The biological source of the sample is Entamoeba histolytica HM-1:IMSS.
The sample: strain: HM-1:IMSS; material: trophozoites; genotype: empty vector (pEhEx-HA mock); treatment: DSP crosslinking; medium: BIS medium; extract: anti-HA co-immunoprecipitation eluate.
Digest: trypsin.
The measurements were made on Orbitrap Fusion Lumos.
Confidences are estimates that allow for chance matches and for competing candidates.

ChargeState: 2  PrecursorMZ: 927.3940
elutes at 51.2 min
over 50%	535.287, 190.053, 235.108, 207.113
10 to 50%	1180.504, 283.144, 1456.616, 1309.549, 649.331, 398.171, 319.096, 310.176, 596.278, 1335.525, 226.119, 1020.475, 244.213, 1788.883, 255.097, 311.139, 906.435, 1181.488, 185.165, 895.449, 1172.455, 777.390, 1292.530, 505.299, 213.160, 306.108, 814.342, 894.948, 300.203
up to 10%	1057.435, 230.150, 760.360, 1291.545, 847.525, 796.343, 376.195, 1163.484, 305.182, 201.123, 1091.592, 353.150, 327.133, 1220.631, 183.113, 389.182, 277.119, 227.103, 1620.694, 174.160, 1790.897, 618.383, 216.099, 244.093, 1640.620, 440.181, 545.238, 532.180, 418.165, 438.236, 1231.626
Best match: AYYFEC[Carbamidomethyl]NEQNPQYK
Confidence in the match: confident, 99%
Calculated monoisotopic mass: 1852.7726 Da; Explained intensity: 58%; Bonds covered: 11 of 13; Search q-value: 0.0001; Protein match: Papain family cysteine protease domain containing protein (EHI_182770, C4LV58); Protein's organism: Entamoeba histolytica; Order not fixed by the main ion series: A1-Y2, Y13-K14
Interpreted peaks: a2 = 207.11 | NE-CO internal = 216.10 | PQ internal = 226.12 | b2 = 235.11 | NE internal = 244.09 | FE internal = 277.12 | YF-CO internal = 283.14 | y2 = 310.18 | YF internal = 311.14 | YY internal = 327.13 | PQY internal = 389.18 | b3 = 398.17 | y3 = 438.24 | YFE internal = 440.18 | C[Carbamidomethyl]NEQ internal = 532.18 | y4 = 535.29 | b4 = 545.24 | y5 = 649.33 | y6-NH3 = 760.36 | y6 = 777.39 | y7 = 906.44 | y8 = 1020.48 | y9-NH3 = 1163.48 | y9 = 1180.50 | y10-H2O = 1291.55 | y10-NH3 = 1292.53 | y10 = 1309.55 | y11 = 1456.62